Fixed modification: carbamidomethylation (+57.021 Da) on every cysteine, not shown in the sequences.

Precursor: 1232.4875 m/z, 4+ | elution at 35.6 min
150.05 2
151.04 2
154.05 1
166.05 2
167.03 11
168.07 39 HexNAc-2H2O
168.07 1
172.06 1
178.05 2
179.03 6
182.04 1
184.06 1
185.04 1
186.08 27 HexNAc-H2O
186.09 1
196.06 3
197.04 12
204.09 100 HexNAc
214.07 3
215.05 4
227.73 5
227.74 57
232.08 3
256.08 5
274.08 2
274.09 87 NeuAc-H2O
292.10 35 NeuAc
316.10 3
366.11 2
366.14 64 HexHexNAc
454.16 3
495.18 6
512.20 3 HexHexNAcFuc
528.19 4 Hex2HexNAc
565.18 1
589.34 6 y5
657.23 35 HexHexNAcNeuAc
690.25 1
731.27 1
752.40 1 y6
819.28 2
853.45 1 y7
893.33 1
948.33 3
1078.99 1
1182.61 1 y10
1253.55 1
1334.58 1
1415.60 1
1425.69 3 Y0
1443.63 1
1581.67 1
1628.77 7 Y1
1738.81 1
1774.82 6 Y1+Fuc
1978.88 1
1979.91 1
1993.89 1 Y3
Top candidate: N(+3501.23)ESLETYPLTMK 0.90
Calculated mass: 4925.9185 Da
Precursor error: +0.5 ppm
Matched intensity: 72%
Cleavages seen: 4 of 11
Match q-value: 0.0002
Residues the ladder does not order: N1-E2, S3-E5, P8-K12

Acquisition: Protein digestion was performed with trypsin. Method used for fragmentation: HCD.